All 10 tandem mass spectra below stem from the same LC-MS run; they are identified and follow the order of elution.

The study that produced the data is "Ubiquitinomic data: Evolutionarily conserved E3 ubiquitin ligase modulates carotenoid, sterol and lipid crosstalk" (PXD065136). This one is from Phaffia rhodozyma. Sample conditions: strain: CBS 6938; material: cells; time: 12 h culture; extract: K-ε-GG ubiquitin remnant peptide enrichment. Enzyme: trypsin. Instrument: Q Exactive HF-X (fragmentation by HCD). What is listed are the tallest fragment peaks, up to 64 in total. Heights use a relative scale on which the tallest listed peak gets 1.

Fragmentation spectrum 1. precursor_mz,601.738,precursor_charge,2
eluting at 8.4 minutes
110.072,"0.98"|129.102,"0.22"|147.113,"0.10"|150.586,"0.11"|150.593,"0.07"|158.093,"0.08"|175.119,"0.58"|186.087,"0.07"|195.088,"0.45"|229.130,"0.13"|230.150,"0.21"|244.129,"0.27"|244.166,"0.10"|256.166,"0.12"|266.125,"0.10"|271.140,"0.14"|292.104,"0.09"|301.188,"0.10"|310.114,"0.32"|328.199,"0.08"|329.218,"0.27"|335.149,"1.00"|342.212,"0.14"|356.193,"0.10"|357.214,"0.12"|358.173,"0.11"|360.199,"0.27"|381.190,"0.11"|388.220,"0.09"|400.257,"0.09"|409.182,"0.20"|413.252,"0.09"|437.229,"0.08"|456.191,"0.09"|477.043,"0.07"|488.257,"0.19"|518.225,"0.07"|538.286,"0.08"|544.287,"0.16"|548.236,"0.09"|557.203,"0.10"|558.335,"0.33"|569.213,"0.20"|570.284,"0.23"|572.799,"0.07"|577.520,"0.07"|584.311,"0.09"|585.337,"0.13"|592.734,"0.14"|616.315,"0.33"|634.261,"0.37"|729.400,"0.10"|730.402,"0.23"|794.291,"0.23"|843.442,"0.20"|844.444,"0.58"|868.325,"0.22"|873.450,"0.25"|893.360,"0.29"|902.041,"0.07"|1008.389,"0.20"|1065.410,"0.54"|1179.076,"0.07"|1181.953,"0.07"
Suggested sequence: HGDVC(+57.02)PSDC(+57.02)R 0.99
Peak identities: Imm-H 110.07, y1-NH3 158.09, y1 175.12, b2 195.09, b3-H2O 292.10, b3 310.11, y2 335.15, a4 381.19, b4 409.18, b5 569.21, precursor-H2O++ 592.73, y5 634.26, y6 794.29, b8 868.33, y7 893.36, y8 1008.39, y9 1065.41

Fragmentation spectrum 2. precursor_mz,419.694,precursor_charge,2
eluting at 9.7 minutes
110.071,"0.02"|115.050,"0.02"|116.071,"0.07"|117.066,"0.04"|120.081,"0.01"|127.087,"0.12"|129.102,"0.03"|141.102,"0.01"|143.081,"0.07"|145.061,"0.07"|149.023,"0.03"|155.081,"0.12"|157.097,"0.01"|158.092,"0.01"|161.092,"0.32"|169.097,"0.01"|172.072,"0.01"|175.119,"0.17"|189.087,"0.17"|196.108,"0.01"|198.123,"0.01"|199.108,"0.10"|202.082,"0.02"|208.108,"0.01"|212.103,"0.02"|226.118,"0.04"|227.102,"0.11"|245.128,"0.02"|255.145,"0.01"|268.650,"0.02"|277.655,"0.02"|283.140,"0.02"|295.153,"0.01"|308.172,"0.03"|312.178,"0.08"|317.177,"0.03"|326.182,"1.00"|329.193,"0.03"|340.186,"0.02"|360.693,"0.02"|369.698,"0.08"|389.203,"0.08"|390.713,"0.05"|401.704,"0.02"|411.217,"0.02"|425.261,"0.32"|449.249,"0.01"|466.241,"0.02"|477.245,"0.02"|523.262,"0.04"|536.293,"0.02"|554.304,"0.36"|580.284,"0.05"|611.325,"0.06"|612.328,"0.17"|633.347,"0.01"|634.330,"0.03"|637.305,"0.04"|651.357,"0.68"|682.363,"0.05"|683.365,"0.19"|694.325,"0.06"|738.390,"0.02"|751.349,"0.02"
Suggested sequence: SGGGGGGFSR 0.90
Peak identities: a2 117.07, Imm-F 120.08, b2 145.06, y1-NH3 158.09, y1 175.12, b3 202.08, y2-NH3 245.13, y4 466.24, y5 523.26, y6 580.28, y7 637.31, y8 694.33, y9 751.35

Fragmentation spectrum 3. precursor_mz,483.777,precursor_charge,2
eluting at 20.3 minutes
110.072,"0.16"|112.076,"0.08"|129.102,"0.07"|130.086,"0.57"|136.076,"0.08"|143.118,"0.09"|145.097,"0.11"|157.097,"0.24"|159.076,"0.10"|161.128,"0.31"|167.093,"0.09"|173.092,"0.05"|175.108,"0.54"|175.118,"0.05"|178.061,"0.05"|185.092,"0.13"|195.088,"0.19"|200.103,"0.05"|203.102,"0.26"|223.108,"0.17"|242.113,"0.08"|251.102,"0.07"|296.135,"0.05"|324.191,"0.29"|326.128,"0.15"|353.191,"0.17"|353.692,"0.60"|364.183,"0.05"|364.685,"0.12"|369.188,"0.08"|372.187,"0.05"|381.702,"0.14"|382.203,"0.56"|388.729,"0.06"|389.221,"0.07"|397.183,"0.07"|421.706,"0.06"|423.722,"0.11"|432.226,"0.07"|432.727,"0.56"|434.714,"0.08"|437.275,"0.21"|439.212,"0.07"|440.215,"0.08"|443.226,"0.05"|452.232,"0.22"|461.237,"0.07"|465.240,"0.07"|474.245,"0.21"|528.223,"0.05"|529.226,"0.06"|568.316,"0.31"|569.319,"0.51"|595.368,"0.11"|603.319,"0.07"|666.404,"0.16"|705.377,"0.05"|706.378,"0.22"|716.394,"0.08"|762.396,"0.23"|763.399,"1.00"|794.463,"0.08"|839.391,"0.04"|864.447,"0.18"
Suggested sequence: TAQAIGLHR 0.90
Peak identities: Imm-H 110.07, a2 145.10, b2 173.09, y1 175.12, b4 372.19, y7-NH3++ 389.22, y5 595.37, y6 666.40, y7 794.46

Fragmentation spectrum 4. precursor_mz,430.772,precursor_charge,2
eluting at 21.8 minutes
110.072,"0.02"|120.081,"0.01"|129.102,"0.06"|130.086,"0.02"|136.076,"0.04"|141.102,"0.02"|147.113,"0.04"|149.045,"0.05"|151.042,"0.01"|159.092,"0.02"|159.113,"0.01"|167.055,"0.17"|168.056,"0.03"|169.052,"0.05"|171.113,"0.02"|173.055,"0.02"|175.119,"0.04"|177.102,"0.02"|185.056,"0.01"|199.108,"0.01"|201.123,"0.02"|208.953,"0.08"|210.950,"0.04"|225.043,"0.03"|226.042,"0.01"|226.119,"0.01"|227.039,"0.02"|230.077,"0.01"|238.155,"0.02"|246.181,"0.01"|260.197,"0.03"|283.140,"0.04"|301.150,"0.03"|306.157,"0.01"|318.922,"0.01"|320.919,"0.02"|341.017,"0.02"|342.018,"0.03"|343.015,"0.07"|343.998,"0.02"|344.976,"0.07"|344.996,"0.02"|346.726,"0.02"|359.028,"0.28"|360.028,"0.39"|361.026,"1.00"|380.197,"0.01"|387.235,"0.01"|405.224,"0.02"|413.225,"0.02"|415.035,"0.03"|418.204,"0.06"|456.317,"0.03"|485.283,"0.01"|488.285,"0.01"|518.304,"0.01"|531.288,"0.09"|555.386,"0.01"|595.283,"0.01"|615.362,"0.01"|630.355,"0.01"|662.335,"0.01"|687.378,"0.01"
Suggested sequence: PAHVPIVK 0.90
Peak identities: Imm-H 110.07, y1-H2O 129.10, y1-NH3 130.09, a2 141.10, y1 147.11, y2 246.18, b3 306.16, y6++ 346.73, b4 405.22, y4 456.32, y5 555.39, b6 615.36

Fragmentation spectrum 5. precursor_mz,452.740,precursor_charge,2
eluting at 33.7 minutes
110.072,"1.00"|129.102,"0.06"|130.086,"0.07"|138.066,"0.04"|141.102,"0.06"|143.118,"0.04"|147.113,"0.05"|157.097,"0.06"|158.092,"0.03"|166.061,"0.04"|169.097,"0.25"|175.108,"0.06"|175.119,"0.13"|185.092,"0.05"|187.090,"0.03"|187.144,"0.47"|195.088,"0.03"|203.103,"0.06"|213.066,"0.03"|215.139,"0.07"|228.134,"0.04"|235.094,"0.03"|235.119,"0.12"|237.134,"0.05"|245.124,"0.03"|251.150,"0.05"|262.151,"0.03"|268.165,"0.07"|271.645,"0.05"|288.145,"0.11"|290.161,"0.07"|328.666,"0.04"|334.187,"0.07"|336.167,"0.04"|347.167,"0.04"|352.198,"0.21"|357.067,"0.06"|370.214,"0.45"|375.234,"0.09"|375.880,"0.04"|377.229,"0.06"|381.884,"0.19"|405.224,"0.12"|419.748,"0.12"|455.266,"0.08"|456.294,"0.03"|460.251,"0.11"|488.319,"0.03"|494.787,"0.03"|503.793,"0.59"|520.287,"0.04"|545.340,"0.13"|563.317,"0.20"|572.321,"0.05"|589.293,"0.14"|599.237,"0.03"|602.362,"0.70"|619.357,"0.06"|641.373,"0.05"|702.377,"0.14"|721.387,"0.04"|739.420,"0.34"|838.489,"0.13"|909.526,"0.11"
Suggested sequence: TTIELGDR 0.90
Peak identities: y1-NH3 158.09, a2 175.11, y1 175.12, b2-H2O 185.09, b2 203.10, y3 347.17, y4 460.25, y5 589.29, y6 702.38

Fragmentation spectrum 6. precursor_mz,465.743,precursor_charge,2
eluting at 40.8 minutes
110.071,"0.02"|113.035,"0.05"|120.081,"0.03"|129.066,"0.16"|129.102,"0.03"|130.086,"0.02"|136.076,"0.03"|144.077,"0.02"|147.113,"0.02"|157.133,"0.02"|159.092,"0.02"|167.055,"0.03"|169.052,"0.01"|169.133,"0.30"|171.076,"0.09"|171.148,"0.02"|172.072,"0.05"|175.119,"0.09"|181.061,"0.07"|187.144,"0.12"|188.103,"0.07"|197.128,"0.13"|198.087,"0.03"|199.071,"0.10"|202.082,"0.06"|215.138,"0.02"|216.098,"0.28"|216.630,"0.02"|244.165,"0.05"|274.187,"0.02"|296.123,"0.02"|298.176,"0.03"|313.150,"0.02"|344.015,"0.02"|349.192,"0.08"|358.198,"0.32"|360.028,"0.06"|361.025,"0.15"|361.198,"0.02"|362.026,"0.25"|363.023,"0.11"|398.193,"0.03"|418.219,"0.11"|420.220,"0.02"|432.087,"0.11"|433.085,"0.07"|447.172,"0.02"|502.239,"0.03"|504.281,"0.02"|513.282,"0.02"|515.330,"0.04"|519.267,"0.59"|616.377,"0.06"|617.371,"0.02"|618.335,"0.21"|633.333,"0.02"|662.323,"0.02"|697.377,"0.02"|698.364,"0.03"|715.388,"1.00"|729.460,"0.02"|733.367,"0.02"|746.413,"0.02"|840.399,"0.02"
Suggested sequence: TNPVTGWR 0.99
Peak identities: Imm-W 159.09, int(PV-CO) 169.13, y1 175.12, a2 188.10, int(PV) 197.13, b2-H2O 198.09, b2-NH3 199.07, b2 216.10, b3-NH3 296.12, int(PVT) 298.18, b3 313.15, y6-H2O++ 349.19, y6++ 358.20, y2 361.20, y3 418.22, y4-NH3 502.24, y4 519.27, y5 618.34, y6-H2O 697.38, y6-NH3 698.36, y6 715.39

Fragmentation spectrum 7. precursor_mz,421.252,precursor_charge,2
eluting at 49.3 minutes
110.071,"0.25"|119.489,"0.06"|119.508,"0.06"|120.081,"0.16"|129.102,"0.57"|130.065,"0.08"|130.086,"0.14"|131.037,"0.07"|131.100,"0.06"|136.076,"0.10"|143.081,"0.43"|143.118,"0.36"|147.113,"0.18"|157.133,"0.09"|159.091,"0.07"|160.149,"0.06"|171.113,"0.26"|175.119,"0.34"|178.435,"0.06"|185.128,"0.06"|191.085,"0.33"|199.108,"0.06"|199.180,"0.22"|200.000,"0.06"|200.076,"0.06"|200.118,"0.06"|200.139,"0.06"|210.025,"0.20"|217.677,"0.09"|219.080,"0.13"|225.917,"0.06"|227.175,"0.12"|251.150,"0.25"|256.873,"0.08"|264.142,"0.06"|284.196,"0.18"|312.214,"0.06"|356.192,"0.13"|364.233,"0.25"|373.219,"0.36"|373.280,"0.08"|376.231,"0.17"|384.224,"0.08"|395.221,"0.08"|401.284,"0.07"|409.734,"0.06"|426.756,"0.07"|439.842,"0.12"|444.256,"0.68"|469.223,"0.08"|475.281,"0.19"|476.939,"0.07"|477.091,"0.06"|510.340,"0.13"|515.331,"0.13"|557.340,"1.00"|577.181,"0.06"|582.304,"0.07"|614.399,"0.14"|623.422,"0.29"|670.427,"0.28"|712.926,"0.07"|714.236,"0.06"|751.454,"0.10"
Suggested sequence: SMLHLLK 0.98
Peak identities: Imm-H 110.07, y1-H2O 129.10, y1-NH3 130.09, y1 147.11, a2 191.09, b2 219.08, y5++ 312.21, y3 373.28, b4 469.22, y4 510.34, b5 582.30, y5 623.42

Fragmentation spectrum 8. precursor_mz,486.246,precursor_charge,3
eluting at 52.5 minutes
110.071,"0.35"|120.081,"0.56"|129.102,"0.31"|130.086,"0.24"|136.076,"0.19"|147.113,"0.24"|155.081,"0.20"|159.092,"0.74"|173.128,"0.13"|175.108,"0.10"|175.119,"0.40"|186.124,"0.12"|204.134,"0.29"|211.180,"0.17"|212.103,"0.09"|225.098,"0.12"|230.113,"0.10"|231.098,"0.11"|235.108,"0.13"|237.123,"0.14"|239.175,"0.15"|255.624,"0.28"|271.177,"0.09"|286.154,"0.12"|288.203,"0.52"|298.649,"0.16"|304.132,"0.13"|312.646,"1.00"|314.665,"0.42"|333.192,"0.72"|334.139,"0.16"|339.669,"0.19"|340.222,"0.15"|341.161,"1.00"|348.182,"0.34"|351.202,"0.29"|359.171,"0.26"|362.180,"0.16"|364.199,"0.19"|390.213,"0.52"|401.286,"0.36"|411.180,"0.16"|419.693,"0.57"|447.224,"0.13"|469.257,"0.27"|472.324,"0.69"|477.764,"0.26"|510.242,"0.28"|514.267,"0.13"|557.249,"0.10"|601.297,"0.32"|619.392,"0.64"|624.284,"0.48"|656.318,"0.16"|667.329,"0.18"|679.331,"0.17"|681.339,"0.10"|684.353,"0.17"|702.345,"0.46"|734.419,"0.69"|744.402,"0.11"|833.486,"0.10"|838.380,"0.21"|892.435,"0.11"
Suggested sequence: VPGC(+57.02)K(+114.04)VTSYFGK 0.99
Peak identities: Imm-F 120.08, y1-H2O 129.10, y1-NH3 130.09, Imm-Y 136.08, y1 147.11, y2-H2O 186.12, y2 204.13, y3-H2O 333.19, y3 351.20, y4 514.27, y5 601.30, b5 656.32, y11++ 679.33, y6 702.35
Likely interfering peptide: TRHDNVDFAIIR (3+, m/z 486.26): y1 175.12, y2 288.20, y3 401.29, y4 472.32, b4 510.24, y5 619.39, b5 624.28, y6 734.42, y7 833.49, b7 838.38

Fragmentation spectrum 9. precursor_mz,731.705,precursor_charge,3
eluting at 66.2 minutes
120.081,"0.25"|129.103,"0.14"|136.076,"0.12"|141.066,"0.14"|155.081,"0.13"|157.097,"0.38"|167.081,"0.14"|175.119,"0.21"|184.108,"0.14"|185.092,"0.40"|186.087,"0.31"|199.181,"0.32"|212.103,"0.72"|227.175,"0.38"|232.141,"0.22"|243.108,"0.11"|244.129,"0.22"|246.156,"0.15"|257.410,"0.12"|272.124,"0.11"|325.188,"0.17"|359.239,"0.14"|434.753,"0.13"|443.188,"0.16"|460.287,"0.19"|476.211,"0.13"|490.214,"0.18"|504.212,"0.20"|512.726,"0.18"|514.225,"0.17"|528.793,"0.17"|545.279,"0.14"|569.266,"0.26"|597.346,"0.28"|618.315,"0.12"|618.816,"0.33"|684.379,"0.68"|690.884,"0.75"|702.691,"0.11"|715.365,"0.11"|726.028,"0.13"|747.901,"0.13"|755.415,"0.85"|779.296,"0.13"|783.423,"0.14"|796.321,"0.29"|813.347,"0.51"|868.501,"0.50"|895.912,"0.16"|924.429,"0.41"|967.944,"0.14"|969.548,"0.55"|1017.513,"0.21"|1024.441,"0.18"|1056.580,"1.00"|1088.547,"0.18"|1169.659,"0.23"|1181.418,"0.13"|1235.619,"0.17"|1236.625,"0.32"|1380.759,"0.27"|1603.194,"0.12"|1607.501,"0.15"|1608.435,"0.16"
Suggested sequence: SPSGNANANPNLSTLASHTLAR 0.95
Peak identities: a2 157.10, b2-H2O 167.08, y1 175.12, int(NP-CO) 184.11, b2 185.09, int(NA) 186.09, int(NP) 212.10, int(GNA) 243.11, a3 244.13, y2 246.16, b3 272.12, int(PNL) 325.19, y3 359.24, y8++ 434.75, b5 443.19, y4 460.29, b6 514.23, y10++ 528.79, y5 597.35, y6 684.38, y13++ 690.88, y21+++ 702.69, precursor-NH3+++ 726.03, y14++ 747.90, y7 755.42, y15++ 783.42, b9-NH3 796.32, b9 813.35, y8 868.50, y9 969.55, b11 1024.44, y10 1056.58, y11 1169.66, y13 1380.76

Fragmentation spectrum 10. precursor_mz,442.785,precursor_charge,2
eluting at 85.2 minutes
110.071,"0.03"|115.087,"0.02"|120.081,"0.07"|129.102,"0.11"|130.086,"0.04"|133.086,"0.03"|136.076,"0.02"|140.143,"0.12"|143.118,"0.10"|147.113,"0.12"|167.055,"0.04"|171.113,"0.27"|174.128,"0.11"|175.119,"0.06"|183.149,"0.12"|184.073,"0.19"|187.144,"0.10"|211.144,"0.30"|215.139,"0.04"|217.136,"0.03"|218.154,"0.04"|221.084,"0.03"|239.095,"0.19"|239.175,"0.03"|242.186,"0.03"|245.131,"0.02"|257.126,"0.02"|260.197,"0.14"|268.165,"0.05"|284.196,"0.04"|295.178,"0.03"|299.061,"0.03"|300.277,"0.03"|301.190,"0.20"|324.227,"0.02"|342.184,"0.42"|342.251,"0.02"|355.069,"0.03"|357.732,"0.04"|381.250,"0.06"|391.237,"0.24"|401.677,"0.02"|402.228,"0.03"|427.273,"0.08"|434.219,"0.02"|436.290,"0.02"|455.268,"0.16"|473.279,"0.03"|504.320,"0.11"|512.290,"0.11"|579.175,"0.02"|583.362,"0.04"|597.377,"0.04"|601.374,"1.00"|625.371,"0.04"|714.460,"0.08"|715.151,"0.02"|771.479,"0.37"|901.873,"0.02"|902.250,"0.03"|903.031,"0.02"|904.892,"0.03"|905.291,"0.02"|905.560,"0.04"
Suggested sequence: LGLPLMLK 0.99
Peak identities: y1-H2O 129.10, y1-NH3 130.09, a2 143.12, y1 147.11, b2 171.11, int(LP-CO) 183.15, int(LP) 211.14, int(LM-CO) 217.14, y2-H2O 242.19, int(LM) 245.13, y2 260.20, int(GLP) 268.17, b3 284.20, y5++ 301.19, int(LPL) 324.23, int(PLM) 342.18, y6++ 357.73, b4 381.25, y3 391.24, int(LPLM) 455.27, y4 504.32, a6 597.38, y5 601.37, b6 625.37, y6 714.46, y7 771.48